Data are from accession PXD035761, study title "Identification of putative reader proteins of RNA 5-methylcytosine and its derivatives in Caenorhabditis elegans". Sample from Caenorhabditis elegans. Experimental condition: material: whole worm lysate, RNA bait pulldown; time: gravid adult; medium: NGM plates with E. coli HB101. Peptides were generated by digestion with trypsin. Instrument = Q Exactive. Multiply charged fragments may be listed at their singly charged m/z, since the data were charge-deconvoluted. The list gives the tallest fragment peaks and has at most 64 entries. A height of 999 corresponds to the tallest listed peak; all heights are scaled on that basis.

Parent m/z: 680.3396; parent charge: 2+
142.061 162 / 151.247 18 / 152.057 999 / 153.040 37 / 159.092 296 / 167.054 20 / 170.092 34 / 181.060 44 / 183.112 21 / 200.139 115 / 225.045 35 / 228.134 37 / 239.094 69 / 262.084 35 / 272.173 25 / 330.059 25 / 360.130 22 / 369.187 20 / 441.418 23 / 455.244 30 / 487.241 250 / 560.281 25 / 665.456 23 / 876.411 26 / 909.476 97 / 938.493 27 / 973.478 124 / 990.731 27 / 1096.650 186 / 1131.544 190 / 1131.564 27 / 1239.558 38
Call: LSWPM(ox)ESLQPR
Probability correct: 0.90
Modifications: oxidation on M5; Calculated monoisotopic mass: 1358.6653 Da; Precursor mass error: -0.5 ppm; Explained intensity: 29%; Bond coverage: 3 of 10; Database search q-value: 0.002; From protein: AT-rich interactive domain-containing protein arid-1 (arid-1, A0A0K3AXH1); Residues: 747-757; Precursor neutral mass: 1358.665 Da; Order not fixed by the main ion series: L1-W3, M5-Q9, P10-R11
Peak annotations:
142.061 162 "none" / 151.247 18 "none" / 152.057 999 "none" / 153.040 37 "none" / 159.092 296 "imm. W" / 167.054 20 "none" / 170.092 34 "none" / 181.060 44 "none" / 183.112 21 "b2-H2O" / 200.139 115 "none" / 225.045 35 "none" / 228.134 37 "none" / 239.094 69 "none" / 262.084 35 "none" / 272.173 25 "y2" / 330.059 25 "none" / 360.130 22 "none" / 369.187 20 "b3-H2O" / 441.418 23 "none" / 455.244 30 "y8-CH4SO^2" / 487.241 250 "y8^2" / 560.281 25 "none" / 665.456 23 "none" / 876.411 26 "y7" / 909.476 97 "y8-CH4SO" / 938.493 27 "none" / 973.478 124 "y8" / 990.731 27 "none" / 1096.650 186 "none" / 1131.544 190 "none" / 1131.564 27 "none" / 1239.558 38 "none"